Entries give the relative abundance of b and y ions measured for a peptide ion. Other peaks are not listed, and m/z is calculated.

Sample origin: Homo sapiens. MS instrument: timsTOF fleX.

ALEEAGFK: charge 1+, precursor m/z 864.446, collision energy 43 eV
294.181,93.3 [y(2)]
351.203,100.0 [y(3)]
422.240,89.4 [y(4)]
514.251,38.7 [b(5)]
551.282,76.0 [y(5)]
571.272,86.7 [b(6)]
680.325,61.3 [y(6)]
718.341,70.7 [b(7)]

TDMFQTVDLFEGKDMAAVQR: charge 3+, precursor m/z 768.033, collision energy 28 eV
303.178,38.1 [y(2)]
348.122,47.6 [b(3)]
488.256,56.3 [y(9)^2+]
495.191,94.4 [b(4)]
544.320,33.3 [y(5)]
623.249,56.3 [b(5)]
682.853,85.7 [y(12)^2+]
724.297,31.0 [b(6)]
740.367,54.8 [y(13)^2+]
756.856,51.6 [b(13)^2+]
789.901,27.8 [y(14)^2+]
790.388,40.5 [y(7)]
840.425,57.1 [y(15)^2+]
904.454,83.3 [y(16)^2+]
938.392,46.8 [b(8)]
977.988,46.8 [y(17)^2+]
1043.508,100.0 [y(18)^2+]

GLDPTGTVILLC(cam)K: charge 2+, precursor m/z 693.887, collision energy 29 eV
286.140,61.5 [b(3)]
307.143,100.0 [y(2)]
383.193,62.3 [b(4)]
420.228,66.2 [y(3)]
533.312,63.9 [y(4)]
541.262,40.8 [b(6)]
642.309,42.3 [b(7)]
646.396,64.6 [y(5)]
741.378,62.3 [b(8)]
745.464,38.5 [y(6)]
846.512,33.8 [y(7)]
854.462,37.7 [b(9)]
903.533,55.4 [y(8)]
967.546,19.2 [b(10)]
1004.581,54.6 [y(9)]
1080.630,74.6 [b(11)]
1101.634,76.9 [y(10)]
1216.661,70.0 [y(11)]

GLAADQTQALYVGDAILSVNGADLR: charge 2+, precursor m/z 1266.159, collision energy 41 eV
403.230,94.2 [y(3)]
744.400,81.2 [y(7)]
785.379,26.1 [b(8)]
831.432,14.5 [y(8)]
944.516,47.8 [y(9)]
969.500,100.0 [b(10)]
1231.632,13.0 [b(12)]
1403.680,13.0 [b(14)]

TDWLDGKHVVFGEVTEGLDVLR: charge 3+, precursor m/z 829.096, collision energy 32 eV
387.271,100.0 [y(3)]
565.806,86.7 [y(10)^2+]
576.296,70.0 [b(10)^2+]
649.830,83.3 [b(11)^2+]
842.920,44.4 [b(15)^2+]
1151.584,64.5 [b(10)]
1156.084,43.3 [b(21)^2+]
1187.627,25.6 [y(11)]
1334.695,47.8 [y(12)]